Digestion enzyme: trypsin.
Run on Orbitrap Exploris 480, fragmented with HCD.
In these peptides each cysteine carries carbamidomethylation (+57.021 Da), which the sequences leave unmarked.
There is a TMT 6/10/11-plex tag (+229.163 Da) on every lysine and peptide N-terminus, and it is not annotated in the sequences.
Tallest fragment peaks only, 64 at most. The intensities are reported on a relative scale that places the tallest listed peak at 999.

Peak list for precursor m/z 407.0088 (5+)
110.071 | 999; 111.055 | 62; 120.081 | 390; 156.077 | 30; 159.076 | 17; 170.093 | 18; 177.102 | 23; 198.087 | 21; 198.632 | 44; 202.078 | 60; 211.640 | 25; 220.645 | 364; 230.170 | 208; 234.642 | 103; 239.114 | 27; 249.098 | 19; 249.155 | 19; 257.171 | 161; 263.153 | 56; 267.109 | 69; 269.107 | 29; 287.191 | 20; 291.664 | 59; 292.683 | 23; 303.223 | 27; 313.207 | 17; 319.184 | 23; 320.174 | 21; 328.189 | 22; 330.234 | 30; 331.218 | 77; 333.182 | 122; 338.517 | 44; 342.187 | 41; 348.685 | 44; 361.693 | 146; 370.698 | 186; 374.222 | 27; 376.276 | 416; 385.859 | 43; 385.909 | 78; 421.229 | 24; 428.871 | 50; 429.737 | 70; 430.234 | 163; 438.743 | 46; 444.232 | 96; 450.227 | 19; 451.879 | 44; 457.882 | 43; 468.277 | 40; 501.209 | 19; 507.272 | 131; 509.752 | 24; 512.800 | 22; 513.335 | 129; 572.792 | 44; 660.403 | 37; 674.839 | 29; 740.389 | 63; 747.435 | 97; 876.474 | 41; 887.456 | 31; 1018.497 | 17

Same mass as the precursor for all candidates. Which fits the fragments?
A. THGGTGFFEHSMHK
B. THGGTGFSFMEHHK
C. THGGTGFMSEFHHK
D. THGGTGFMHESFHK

It's D: THGGTGFMHESFHK. Count of matched b and y ions: 16 for A, 16 for B, 20 for C and 28 for D.

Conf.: highly likely
Fragment ions: 110.071 [Imm-H], 120.081 [Imm-F], 159.076 [internal GT], 230.170 [intact tag], 234.642 [b2++], 239.114 [internal HE-CO], 249.098 [internal HE-H2O], 257.171 [y2++], 263.153 [b3++], 267.109 [internal HE], 269.107 [internal MH], 291.664 [b4++], 303.223 [a1+], 331.218 [b1+], 333.182 [b5-H2O++], 338.517 [y6+++], 342.187 [b5++], 361.693 [b6-H2O++], 370.698 [b6++], 374.222 [y4++], 376.276 [y1+], 385.859 [b9+++], 428.871 [b10+++], 429.737 [y5-H2O++], 430.234 [y5-NH3++], 438.743 [y5++], 444.232 [b7++], 450.227 [y9+++], 457.882 [b11+++], 468.277 [b2+], 501.209 [internal HESF], 507.272 [y6++], 509.752 [b8++], 513.335 [y2+], 572.792 [y7++], 660.403 [y3+], 674.839 [y9++], 740.389 [b6+], 747.435 [y4+], 876.474 [y5+], 887.456 [b7+], 1018.497 [b8+]